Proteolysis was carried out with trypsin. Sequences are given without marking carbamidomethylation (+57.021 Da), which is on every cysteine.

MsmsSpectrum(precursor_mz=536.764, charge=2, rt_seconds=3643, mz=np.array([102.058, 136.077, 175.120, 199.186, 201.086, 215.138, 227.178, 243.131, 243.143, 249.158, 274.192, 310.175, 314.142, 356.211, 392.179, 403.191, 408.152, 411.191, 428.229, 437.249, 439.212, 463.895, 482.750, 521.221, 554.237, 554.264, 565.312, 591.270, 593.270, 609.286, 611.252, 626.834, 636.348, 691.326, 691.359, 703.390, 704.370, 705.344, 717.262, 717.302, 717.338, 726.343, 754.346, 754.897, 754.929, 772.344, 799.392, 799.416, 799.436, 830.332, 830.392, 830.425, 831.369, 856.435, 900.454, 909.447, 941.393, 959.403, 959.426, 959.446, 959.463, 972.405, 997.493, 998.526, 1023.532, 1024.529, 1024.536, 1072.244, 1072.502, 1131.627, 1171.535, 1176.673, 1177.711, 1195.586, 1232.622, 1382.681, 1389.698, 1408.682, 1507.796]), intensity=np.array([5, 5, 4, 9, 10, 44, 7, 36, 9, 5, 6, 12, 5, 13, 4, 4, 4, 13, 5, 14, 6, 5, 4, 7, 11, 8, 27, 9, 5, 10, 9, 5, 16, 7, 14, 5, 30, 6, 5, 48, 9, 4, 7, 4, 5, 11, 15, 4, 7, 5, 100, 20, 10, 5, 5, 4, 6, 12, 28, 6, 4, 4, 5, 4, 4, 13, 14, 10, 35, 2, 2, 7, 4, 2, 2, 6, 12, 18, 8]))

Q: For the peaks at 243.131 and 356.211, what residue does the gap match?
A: Here the gap is 113.080, a match for leucine or isoleucine (L/I) with its residue mass of 113.084.

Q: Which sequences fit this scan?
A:
1. LEIYDEYK, almost certain, 99%

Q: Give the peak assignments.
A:
* 830.392 = y6
* 717.302 = y5
* 215.138 = a2
* 243.131 = b2
* 1072.502 = p
* 959.426 = y7
* 356.211 = b3
* 310.175 = y2
* 554.237 = y4
* 521.221 = int EIYD
* 439.212 = y3
* 136.077 = immonium Y
* 392.179 = int IYD

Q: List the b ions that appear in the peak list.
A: b2 and b3.

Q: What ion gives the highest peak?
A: The ion y6 gives the peak at m/z 830.392; it corresponds to the last 6 residues (IYDEYK), charge 1+.

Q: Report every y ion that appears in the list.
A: y2, y3, y4, y5, y6 and y7.

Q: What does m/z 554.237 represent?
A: The signal at m/z 554.237 is annotated y4: the last 4 residues (DEYK), charge 1+.